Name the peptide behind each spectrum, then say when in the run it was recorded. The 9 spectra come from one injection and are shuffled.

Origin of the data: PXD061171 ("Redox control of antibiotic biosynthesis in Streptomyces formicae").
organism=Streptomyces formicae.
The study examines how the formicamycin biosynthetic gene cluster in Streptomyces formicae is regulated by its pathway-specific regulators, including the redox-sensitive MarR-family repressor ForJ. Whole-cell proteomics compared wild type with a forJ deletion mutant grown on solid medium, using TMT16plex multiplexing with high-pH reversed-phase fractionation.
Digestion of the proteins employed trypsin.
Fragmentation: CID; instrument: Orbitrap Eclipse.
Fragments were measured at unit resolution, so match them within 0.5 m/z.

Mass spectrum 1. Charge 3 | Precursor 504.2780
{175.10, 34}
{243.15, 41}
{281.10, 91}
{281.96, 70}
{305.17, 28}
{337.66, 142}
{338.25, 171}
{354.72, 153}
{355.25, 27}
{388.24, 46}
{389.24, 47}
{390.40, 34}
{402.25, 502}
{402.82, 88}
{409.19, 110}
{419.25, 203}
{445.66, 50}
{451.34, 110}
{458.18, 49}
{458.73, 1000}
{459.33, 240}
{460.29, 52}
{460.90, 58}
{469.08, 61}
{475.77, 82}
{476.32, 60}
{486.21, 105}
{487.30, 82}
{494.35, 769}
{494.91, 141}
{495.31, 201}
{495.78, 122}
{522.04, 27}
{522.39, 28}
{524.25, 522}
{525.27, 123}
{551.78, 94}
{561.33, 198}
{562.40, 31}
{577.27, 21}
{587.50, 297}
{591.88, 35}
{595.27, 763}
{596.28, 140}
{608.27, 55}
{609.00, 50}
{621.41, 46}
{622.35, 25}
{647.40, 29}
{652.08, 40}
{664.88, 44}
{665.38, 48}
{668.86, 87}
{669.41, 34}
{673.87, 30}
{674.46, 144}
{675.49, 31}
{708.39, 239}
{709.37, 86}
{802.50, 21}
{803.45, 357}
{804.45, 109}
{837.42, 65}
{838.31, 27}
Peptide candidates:
1. [TMTpro]-QGALELADAYR [99%]
Peak identities: y1 at 175.10, y2 at 338.25, y6++ at 354.72, b5++ at 402.25, y3 at 409.19, y7++ at 419.25, b6++ at 458.73, y8++ at 475.77, b7++ at 494.35, y4 at 524.25, y4 M+1 at 525.27, b8++ at 551.78, b3 at 561.33, b3 M+1 at 562.40, y5-H2O at 577.27, b9++ at 587.50, y5 at 595.27, y5 M+1 at 596.28, b10++ at 668.86, b4 at 674.46, b4 M+1 at 675.49, y6 at 708.39, y6 M+1 at 709.37, b5 at 803.45, b5 M+1 at 804.45, y7 at 837.42, y7 M+1 at 838.31
tR = 68.7 min

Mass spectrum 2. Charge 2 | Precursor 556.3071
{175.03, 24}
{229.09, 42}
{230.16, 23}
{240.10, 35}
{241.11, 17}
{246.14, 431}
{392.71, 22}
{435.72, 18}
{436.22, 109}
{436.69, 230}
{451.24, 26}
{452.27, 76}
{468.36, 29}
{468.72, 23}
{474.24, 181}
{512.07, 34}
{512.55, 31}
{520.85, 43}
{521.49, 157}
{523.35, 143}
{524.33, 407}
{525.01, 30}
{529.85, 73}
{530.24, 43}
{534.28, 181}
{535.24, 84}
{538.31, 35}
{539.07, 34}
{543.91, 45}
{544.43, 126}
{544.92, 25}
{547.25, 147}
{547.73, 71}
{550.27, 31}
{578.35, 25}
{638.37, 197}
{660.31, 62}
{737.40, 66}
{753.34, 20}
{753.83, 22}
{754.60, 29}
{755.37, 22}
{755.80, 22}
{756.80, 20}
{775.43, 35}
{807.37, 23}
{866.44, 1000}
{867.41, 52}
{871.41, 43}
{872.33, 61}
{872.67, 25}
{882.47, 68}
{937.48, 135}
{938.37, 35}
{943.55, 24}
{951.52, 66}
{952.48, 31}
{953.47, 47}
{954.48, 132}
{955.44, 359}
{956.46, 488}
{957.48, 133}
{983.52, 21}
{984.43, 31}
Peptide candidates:
1. [TMTpro]-FGEVEAR [90%]
Peak identities: y1 at 175.03, y2 at 246.14, b1 at 452.27, y4 at 474.24, p-H2O++ at 547.25, b3 at 638.37, y6 at 660.31, b4 at 737.40, b5 at 866.44, b5 M+1 at 867.41, b6 at 937.48, b6 M+1 at 938.37
tR = 54.6 min

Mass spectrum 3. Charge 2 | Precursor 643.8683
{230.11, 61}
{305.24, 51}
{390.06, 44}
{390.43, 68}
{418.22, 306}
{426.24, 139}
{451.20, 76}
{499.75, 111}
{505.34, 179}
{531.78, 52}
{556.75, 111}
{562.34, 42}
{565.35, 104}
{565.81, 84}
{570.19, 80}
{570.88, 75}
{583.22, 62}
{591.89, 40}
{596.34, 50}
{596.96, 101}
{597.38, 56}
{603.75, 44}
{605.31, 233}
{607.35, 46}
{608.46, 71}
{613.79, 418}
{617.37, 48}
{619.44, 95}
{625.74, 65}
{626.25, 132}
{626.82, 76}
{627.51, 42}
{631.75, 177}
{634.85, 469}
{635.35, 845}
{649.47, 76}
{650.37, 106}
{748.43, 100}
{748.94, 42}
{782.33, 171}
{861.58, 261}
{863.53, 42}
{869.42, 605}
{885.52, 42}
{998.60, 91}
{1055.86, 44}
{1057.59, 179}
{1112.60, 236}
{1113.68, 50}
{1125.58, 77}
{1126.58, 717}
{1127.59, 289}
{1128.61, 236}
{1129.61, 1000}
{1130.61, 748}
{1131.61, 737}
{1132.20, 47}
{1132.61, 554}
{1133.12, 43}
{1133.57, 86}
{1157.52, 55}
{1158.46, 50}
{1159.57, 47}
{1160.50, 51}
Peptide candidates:
1. [TMTpro]-LSGWLHNR [99%]
Peak identities: a1 at 390.43, b1 at 418.22, y3 at 426.24, b6++ at 499.75, b2 at 505.34, b7++ at 556.75, b3 at 562.34, p-H2O++ at 634.85, b4 at 748.43, y6 at 782.33, b5 at 861.58, y7 at 869.42, b6 at 998.60, b7 at 1112.60, b7 M+1 at 1113.68
tR = 62.1 min

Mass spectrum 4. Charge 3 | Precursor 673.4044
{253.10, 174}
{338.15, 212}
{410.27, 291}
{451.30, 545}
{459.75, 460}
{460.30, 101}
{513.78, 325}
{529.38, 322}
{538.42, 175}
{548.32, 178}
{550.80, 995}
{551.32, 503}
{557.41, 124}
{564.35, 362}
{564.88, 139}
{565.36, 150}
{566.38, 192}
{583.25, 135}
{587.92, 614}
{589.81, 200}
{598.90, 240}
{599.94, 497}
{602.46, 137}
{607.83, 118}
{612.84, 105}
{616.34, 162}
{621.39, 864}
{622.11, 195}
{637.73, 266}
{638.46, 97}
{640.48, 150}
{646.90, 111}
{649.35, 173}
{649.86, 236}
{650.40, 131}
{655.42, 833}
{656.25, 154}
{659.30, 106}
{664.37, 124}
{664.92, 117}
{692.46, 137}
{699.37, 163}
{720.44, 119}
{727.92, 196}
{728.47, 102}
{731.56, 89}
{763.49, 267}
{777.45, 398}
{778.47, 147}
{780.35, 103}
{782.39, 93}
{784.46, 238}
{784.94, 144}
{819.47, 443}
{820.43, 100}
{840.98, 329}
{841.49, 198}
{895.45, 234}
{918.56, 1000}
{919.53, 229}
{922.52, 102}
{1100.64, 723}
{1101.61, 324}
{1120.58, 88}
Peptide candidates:
1. [TMTpro]-AASDLGVPLIGVGLLYR [99%]
Peak identities: y2 at 338.15, y3 at 451.30, y10++ at 550.80, y4 at 564.35, b9++ at 564.88, y5 at 621.39, b4 at 649.35, b11++ at 649.86, b12++ at 699.37, y6 at 720.44, b13++ at 727.92, y7 at 777.45, y7 M+1 at 778.47, b14++ at 784.46, b6 at 819.47, b6 M+1 at 820.43, b15++ at 840.98, b7 at 918.56, b7 M+1 at 919.53, b16++ at 922.52, y10 at 1100.64, y10 M+1 at 1101.61
tR = 103.2 min

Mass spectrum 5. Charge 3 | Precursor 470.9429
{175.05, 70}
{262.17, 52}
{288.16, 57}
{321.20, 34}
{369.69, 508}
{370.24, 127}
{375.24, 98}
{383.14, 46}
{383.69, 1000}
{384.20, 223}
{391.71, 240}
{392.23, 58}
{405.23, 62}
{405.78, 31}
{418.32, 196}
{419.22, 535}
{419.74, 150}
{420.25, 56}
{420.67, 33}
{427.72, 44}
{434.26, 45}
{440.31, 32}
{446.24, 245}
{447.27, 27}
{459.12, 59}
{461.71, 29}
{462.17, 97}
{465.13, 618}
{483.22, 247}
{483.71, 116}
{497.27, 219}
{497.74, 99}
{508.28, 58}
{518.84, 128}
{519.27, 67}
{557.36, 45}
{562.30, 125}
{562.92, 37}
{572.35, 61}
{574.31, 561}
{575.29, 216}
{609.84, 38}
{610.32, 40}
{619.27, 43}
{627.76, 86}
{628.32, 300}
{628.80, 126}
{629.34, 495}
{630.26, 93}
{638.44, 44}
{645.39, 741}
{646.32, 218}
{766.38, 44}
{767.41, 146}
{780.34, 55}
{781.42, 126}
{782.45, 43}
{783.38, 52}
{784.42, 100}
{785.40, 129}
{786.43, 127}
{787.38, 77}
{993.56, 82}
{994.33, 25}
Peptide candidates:
1. [TMTpro]-LPGGHAQALSR [99%]
Peak identities: y1 at 175.05, y2 at 262.17, y3 at 375.24, b5++ at 383.69, y7++ at 391.71, b1 at 418.32, b6++ at 419.22, y4 at 446.24, y4 M+1 at 447.27, p-H2O+++ at 465.13, b7++ at 483.22, y10++ at 497.74, b8++ at 518.84, b3 at 572.35, y5 at 574.31, b10-H2O++ at 609.84, y6-NH3 at 628.32, b4 at 629.34, b4 M+1 at 630.26, y6 at 645.39, y6 M+1 at 646.32, b5 at 766.38, y10 at 993.56
tR = 46.2 min

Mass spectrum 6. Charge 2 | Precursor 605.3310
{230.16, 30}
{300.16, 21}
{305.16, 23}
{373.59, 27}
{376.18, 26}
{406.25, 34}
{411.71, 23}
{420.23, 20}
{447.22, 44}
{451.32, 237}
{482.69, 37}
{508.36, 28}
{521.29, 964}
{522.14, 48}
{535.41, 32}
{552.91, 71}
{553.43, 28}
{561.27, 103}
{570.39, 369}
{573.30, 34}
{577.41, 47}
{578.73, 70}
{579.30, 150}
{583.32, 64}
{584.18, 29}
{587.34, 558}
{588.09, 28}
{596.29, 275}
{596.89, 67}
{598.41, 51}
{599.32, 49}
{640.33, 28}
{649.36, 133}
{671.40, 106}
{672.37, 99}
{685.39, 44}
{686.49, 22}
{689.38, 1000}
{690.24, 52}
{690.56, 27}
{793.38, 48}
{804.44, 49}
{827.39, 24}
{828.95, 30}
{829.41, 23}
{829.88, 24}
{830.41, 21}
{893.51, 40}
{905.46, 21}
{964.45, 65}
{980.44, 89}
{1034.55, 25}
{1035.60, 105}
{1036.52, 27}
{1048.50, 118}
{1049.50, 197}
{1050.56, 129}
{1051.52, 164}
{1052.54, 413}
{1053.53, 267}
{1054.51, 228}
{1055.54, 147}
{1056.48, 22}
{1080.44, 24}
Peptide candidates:
1. [TMTpro]-TDQPFAAR [99%]
Peak identities: y3-NH3 at 300.16, b1 at 406.25, y4-NH3 at 447.22, b2 at 521.29, b2 M+1 at 522.14, y5 at 561.27, p-H2O++ at 596.29, b3 at 649.36, y6-H2O at 671.40, y6 at 689.38, y6 M+1 at 690.24, y7 at 804.44, b5 at 893.51, b6 at 964.45, b7 at 1035.60, b7 M+1 at 1036.52
tR = 47.7 min

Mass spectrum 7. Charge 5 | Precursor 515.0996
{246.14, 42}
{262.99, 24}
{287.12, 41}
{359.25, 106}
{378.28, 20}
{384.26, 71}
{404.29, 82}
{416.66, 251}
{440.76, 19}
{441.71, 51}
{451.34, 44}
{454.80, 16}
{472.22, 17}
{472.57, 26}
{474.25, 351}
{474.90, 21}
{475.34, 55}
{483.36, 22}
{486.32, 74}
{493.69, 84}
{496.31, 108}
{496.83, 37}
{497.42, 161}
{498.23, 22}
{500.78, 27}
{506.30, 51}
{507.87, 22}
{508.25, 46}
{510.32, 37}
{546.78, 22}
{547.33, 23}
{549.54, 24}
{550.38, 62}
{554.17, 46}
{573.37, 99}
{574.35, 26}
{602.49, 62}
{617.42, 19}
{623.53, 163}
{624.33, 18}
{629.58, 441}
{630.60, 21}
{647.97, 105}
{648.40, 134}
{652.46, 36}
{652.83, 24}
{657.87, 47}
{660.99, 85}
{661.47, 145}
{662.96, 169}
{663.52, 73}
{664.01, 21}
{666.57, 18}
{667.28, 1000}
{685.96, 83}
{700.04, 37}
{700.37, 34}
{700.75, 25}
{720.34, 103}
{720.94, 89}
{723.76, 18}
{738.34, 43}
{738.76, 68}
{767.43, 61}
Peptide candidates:
1. [TMTpro]-VLLHDHLDGGLRPGTIVDLAR [99%]
Peak identities: y2 at 246.14, y3 at 359.25, b1 at 404.29, y4 at 474.25, y5 at 573.37, y5 M+1 at 574.35, b15+++ at 629.58, y18+++ at 648.40, y13++ at 662.96, b16+++ at 667.28, y19+++ at 685.96, y14++ at 720.34, b4 at 767.43
tR = 77.2 min

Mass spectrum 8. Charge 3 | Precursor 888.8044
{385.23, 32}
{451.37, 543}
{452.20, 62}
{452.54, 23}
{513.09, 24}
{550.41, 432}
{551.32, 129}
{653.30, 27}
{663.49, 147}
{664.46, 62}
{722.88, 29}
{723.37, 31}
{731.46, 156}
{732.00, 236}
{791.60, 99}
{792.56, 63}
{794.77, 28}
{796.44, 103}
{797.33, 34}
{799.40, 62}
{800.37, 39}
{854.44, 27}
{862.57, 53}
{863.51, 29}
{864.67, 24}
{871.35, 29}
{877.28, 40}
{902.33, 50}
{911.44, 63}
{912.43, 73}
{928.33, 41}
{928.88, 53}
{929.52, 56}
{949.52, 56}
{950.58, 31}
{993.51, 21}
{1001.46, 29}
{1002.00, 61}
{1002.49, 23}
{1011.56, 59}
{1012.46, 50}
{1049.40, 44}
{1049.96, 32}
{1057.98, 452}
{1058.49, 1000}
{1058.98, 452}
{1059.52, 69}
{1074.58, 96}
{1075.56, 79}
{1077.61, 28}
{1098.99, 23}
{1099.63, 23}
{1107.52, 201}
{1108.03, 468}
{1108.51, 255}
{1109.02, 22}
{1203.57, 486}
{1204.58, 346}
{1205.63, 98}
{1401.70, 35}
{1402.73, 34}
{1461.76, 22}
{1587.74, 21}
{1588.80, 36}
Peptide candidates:
1. [TMTpro]-GYASLDYEPTGEQSAQLVK[TMTpro] [99%]
Peak identities: y1 at 451.37, y1 M+1 at 452.20, y2 at 550.41, y2 M+1 at 551.32, y3 at 663.49, y3 M+1 at 664.46, y11++ at 731.46, y4 at 791.60, y4 M+1 at 792.56, b5 at 796.44, b5 M+1 at 797.33, y5 at 862.57, y5 M+1 at 863.51, b6 at 911.44, y6 at 949.52, y6 M+1 at 950.58, b16++ at 1001.46, b17++ at 1058.49, b7 at 1074.58, b7 M+1 at 1075.56, y7 at 1077.61, b18++ at 1108.03, b8 at 1203.57, b8 M+1 at 1204.58, b10 at 1401.70, b10 M+1 at 1402.73, y11 at 1461.76, b12 at 1587.74
tR = 73.1 min

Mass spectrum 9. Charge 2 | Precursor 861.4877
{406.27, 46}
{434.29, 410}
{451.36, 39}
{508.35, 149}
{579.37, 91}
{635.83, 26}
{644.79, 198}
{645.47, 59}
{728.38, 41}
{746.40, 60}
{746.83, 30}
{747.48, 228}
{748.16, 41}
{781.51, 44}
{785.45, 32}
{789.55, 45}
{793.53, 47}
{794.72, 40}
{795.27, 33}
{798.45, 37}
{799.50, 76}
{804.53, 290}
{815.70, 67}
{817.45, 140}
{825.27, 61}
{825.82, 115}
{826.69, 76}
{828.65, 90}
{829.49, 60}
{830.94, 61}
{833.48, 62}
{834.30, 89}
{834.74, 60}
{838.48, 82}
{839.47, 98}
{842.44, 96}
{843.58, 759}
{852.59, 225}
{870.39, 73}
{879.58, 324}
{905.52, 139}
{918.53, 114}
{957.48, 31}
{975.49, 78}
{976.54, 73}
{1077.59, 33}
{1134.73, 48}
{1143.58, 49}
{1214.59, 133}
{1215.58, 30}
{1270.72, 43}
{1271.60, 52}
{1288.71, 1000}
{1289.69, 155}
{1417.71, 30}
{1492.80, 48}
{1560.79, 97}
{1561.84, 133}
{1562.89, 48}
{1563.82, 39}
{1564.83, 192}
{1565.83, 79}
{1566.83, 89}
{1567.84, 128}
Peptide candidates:
1. [TMTpro]-EPGGTATGPAAGK[TMTpro] [99%]
Peak identities: a1 at 406.27, b1 at 434.29, y1 at 451.36, y2 at 508.35, y3 at 579.37, y12++ at 644.79, b5-H2O at 728.38, b5 at 746.40, y5 at 747.48, a6 at 789.55, b6-H2O at 799.50, y6 at 804.53, b6 at 817.45, p-H2O++ at 852.59, y7 at 905.52, b7 at 918.53, b8-H2O at 957.48, b8 at 975.49, y9 at 1077.59, y10 at 1134.73, b10 at 1143.58, b11 at 1214.59, b11 M+1 at 1215.58, y12-H2O at 1270.72, b12 at 1271.60, y12 at 1288.71, y12 M+1 at 1289.69
tR = 45.5 min